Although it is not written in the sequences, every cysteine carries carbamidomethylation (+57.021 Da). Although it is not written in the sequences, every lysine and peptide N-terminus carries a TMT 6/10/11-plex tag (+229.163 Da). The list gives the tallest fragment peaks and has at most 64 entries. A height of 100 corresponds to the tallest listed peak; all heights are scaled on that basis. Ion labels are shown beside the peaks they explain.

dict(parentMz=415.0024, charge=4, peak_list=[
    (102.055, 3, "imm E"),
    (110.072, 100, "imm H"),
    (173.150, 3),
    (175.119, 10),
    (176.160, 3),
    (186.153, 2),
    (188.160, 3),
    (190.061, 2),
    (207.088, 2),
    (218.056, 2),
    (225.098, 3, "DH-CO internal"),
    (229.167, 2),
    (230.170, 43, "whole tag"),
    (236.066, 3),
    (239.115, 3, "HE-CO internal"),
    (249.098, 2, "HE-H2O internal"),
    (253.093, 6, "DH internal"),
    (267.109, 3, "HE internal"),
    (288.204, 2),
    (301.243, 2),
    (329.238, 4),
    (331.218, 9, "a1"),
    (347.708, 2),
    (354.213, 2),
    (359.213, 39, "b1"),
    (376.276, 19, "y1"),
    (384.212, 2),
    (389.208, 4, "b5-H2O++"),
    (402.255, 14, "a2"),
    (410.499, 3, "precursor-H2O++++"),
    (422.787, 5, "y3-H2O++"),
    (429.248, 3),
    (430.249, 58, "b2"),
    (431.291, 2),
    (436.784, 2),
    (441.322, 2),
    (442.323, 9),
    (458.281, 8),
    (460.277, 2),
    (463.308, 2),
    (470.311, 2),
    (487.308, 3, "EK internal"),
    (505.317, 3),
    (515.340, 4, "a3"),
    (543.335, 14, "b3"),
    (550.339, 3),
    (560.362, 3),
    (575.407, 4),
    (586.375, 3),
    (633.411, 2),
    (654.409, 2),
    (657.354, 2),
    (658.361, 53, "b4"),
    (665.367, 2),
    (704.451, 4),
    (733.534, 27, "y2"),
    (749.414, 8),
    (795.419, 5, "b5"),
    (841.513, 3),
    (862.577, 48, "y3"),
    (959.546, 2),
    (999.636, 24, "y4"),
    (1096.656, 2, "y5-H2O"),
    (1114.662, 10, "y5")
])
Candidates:
1. EAIDHEKK, probability 99%
Monoisotopic mass: 1655.9815 Da; Intensity explained: 81%; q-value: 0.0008; Protein match: Ribosomal protein S6 kinase alpha-1 (RPS6KA1, Q15418); Residues: 211-218; Precursor neutral mass: 1655.980 Da; Residues the ladder does not order: none

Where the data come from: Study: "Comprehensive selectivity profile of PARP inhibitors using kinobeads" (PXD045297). Sample origin: Homo sapiens. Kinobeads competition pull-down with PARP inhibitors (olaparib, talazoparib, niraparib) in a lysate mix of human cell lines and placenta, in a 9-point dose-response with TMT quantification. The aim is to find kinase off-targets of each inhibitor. Sample details: material: lysate mix of HEK293, K-562, HepG2 cells and placenta; method: kinobeads pull-down, TMT labelled. Digest: trypsin.